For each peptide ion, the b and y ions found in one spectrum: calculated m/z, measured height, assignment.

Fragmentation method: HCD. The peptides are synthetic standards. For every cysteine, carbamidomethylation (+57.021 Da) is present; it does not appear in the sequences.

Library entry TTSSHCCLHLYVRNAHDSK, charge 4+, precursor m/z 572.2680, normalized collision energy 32
147.113 | 5004 [y1]; 203.103 | 3027 [b2]; 234.145 | 9999 [y2]; 538.272 | 1426 [y13+++]; 545.275 | 1598 [y9++]
557.268 | 2425 [y5]; 601.817 | 2602 [y10++]; 637.302 | 8041 [y15+++]; 646.633 | 1532 [b16+++]; 666.312 | 3591 [y16+++]
684.976 | 4980 [b17+++]; 695.323 | 5585 [y17+++]; 729.006 | 3606 [y18+++]; 806.904 | 1730 [y13++]; 886.920 | 3008 [y14++]

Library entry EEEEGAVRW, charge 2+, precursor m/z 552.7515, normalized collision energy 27
205.097 | 873 [y1]; 259.092 | 3413 [b2]; 266.156 | 39 [y4++]; 294.666 | 127 [y5++]; 359.188 | 132 [y6++]
361.198 | 4104 [y2]; 388.135 | 509 [b3]; 423.709 | 262 [y7++]; 460.267 | 3540 [y3]; 488.230 | 75 [y8++]
517.178 | 153 [b4]; 531.304 | 1907 [y4]; 588.325 | 9999 [y5]; 645.236 | 79 [b6]; 717.368 | 4724 [y6]
846.410 | 5161 [y7]; 900.406 | 342 [b8]; 975.453 | 216 [y8]

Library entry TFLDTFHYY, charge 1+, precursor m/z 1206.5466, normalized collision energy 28
249.123 | 622 [b2]; 345.145 | 777 [y2]; 362.207 | 322 [b3]; 477.234 | 925 [b4]; 482.203 | 9999 [y3]
578.282 | 1131 [b5]; 629.272 | 1972 [y4]; 725.350 | 1892 [b6]; 730.320 | 2203 [y5]; 845.346 | 1407 [y6]
862.409 | 9760 [b7]; 958.430 | 1315 [y7]; 1025.473 | 8359 [b8]; 1105.499 | 218 [y8]

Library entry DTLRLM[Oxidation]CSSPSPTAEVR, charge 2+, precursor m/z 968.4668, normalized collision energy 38
175.119 | 7250 [y1]; 217.082 | 1822 [b2]; 274.187 | 9999 [y2]; 403.230 | 748 [y3]; 474.267 | 767 [y4]
486.267 | 2228 [b4]; 599.351 | 734 [b5]; 672.367 | 2392 [y6]; 856.452 | 4250 [y8]; 943.484 | 1985 [y9]
1030.516 | 3513 [y10]; 1080.481 | 762 [b9]; 1190.547 | 2408 [y11]

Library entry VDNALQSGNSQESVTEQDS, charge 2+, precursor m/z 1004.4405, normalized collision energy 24
221.077 | 1228 [y2]; 329.146 | 1229 [b3]; 349.135 | 8803 [y3]; 400.183 | 3510 [b4]; 478.178 | 2140 [y4]
513.267 | 4848 [b5]; 579.226 | 9999 [y5]; 641.325 | 5517 [b6]; 678.294 | 1455 [y6]; 728.357 | 1786 [b7]
765.326 | 2512 [y7]; 785.379 | 826 [b8]; 894.369 | 1404 [y8]; 899.422 | 3156 [b9]; 986.454 | 2486 [b10]
1022.427 | 1052 [y9]; 1109.459 | 1953 [y10]; 1114.512 | 1155 [b11]; 1243.555 | 2334 [b12]; 1280.524 | 1622 [y12]
1330.587 | 697 [b13]; 1367.556 | 3152 [y13]; 1429.655 | 2441 [b14]; 1495.614 | 1485 [y14]; 1530.703 | 612 [b15]
1608.698 | 678 [y15]; 1659.746 | 920 [b16]

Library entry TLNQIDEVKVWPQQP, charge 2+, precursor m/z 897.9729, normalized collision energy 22
116.071 | 318 [y1]; 215.139 | 212 [b2]; 244.129 | 1335 [y2]; 329.182 | 332 [b3]; 372.188 | 271 [y3]
457.241 | 1739 [b4]; 469.241 | 9999 [y4]; 570.325 | 1484 [b5]; 655.320 | 2339 [y5]; 685.352 | 403 [b6]
712.383 | 177 [b12++]; 733.886 | 464 [y12++]; 754.388 | 216 [y6]; 776.412 | 596 [b13++]; 790.907 | 867 [y13++]
814.394 | 499 [b7]; 840.441 | 6611 [b14++]; 882.483 | 1998 [y7]; 913.463 | 1553 [b8]; 981.552 | 738 [y8]
1041.557 | 381 [b9]; 1110.594 | 1092 [y9]; 1140.626 | 2314 [b10]; 1225.621 | 2499 [y10]; 1326.705 | 6752 [b11]
1338.705 | 940 [y11]; 1551.817 | 815 [b13]

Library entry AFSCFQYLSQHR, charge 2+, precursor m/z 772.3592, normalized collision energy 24
175.119 | 2270 [y1]; 219.113 | 1992 [b2]; 306.145 | 1030 [b3]; 312.178 | 2917 [y2]; 440.236 | 1700 [y3]
466.175 | 940 [b4]; 466.241 | 201 [y7++]; 527.268 | 6801 [y4]; 539.775 | 632 [y8++]; 613.244 | 923 [b5]
619.790 | 3396 [y9++]; 640.353 | 4370 [y5]; 663.306 | 9999 [y10++]; 736.841 | 1691 [y11++]; 741.302 | 1022 [b6]
803.416 | 6039 [y6]; 904.366 | 948 [b7]; 931.474 | 5156 [y7]; 1017.450 | 938 [b8]; 1078.543 | 4033 [y8]
1104.482 | 320 [b9]; 1232.541 | 241 [b10]; 1238.573 | 933 [y9]; 1325.606 | 2319 [y10]; 1369.599 | 565 [b11]

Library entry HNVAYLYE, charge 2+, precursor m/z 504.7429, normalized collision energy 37
148.060 | 8920 [y1]; 211.611 | 148 [b4++]; 252.109 | 8017 [b2]; 311.124 | 5517 [y2]; 351.178 | 5141 [b3]
422.215 | 8383 [b4]; 585.278 | 9999 [b5]; 698.362 | 3349 [b6]

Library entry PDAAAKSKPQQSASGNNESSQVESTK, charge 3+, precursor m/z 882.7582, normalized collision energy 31
213.087 | 7187 [b2]; 248.160 | 4389 [y2]; 284.124 | 9501 [b3]; 335.193 | 9999 [y3]; 355.161 | 8671 [b4]
426.198 | 5839 [b5]; 464.235 | 5644 [y4]; 554.293 | 2905 [b6]; 561.799 | 2705 [b11++]; 563.304 | 3354 [y5]
605.315 | 2951 [b12++]; 640.833 | 4675 [b13++]; 641.325 | 3674 [b7]; 684.349 | 4065 [b14++]; 769.420 | 4997 [b8]
769.882 | 2189 [b16++]; 778.394 | 2495 [y7]; 826.903 | 2778 [b17++]; 865.426 | 9809 [y8]; 891.424 | 4235 [b18++]
939.427 | 8446 [y18++]; 994.469 | 5380 [y9]; 1003.475 | 1909 [y19++]; 1046.991 | 4318 [y20++]; 1092.020 | 2995 [b22++]
1108.512 | 4502 [y10]; 1111.038 | 5258 [y21++]; 1146.557 | 5947 [y22++]; 1156.541 | 2966 [b23++]; 1182.075 | 2328 [y23++]
1217.594 | 2744 [y24++]; 1222.555 | 1941 [y11]; 1275.107 | 2959 [y25++]; 1279.576 | 3601 [y12]; 1366.608 | 7753 [y13]
1437.645 | 3369 [y14]; 1524.677 | 3454 [y15]